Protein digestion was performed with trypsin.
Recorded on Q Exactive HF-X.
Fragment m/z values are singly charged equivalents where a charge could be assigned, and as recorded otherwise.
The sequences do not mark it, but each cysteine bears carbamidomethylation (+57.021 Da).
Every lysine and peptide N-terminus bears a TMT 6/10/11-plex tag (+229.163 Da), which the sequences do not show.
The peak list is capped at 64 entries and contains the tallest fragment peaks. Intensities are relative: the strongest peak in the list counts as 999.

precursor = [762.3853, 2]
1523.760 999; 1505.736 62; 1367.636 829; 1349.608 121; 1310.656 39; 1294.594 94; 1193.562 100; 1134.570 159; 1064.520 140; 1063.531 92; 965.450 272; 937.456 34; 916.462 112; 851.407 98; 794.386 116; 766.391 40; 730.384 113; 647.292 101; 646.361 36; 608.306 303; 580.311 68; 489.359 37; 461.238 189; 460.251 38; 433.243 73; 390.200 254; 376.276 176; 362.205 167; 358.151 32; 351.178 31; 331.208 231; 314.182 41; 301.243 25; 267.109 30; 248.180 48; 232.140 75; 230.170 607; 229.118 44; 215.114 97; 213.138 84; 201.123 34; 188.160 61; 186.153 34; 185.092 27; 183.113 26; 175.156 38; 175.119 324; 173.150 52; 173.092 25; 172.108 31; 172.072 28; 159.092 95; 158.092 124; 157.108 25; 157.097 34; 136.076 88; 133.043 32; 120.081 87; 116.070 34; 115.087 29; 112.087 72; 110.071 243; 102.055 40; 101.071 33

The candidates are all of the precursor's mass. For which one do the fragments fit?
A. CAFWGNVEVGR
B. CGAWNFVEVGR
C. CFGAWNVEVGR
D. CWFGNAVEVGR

Final answer: A, CAFWGNVEVGR. Series b and y, matched ions: 16 for A, 9 for B, 10 for C and 9 for D.

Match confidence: 0.99
Ion assignments: prec (1523.760) | tag ion (230.170) | y1 (175.119) | b3 (608.306) | b6 (965.450) | b1 (390.200) | y3 (331.208) | b2 (461.238) | a1 (362.205) | y10 (1134.570) | b7 (1064.520) | y1-NH3 (158.092) | b4 (794.386) | y7 (730.384) | y8 (916.462) | b8 (1193.562) | b5 (851.407) | y2-NH3 (215.114) | Imm-W (159.092) | y9 (1063.531) | Imm-F (120.081) | y2 (232.140) | a2 (433.243) | Imm-R-NH3 (112.087) | a3 (580.311) | internal-VE (229.118) | y3-NH3 (314.182) | Imm-E (102.055) | a4 (766.391) | y4 (460.251) | internal-VG (157.097) | internal-VE-CO (201.123) | a6 (937.456) | Imm-C(cam) (133.043) | internal-WGN (358.151) | internal-GN (172.072) | y1-H2O (157.108)